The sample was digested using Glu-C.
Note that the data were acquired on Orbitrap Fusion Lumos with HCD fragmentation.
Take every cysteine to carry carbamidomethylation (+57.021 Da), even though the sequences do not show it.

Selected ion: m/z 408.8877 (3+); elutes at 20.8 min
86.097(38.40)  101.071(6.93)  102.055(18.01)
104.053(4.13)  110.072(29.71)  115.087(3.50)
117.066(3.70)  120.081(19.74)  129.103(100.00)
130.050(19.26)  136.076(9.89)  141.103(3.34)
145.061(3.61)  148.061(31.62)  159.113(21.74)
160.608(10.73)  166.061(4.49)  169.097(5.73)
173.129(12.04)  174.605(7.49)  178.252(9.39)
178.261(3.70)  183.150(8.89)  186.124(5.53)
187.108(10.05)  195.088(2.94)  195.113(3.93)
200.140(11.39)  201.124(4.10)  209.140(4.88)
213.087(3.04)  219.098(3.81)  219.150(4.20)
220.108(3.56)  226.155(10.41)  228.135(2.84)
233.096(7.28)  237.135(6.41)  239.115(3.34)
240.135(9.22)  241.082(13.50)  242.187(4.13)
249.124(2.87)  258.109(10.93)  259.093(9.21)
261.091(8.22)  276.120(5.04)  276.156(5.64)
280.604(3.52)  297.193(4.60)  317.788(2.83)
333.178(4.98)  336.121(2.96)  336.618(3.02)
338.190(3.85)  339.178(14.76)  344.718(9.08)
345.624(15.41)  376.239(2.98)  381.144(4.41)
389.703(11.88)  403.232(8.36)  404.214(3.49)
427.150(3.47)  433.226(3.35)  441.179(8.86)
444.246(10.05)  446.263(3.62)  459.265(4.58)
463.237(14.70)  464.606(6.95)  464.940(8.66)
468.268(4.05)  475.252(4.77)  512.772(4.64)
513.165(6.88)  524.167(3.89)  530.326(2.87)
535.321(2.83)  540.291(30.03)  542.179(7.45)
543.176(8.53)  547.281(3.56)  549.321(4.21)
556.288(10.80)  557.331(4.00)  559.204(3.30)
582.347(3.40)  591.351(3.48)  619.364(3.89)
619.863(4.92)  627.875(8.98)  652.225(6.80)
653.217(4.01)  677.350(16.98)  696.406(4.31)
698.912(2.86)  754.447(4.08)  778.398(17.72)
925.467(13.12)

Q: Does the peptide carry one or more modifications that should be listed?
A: None.

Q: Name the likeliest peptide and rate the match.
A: LSVFTHHRVE - very high, 99%

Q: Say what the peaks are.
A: 148.061 -> y1, 403.232 -> y3, 540.291 -> y4, 677.350 -> y5, 339.178 -> y5^2, 778.398 -> y6, 389.703 -> y6^2, 925.467 -> y7, 463.237 -> y7^2, 512.772 -> y8^2, 556.288 -> y9^2, 201.124 -> b2, 130.050 -> y1-H2O, 547.281 -> y9-H2O^2, 173.129 -> a2, 86.097 -> imm(L/I), 102.055 -> imm(E), 110.072 -> imm(H), 120.081 -> imm(F)

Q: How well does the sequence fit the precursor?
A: With a calculated m/z of 408.8876, the error comes to +0.1 ppm.

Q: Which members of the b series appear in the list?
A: b2.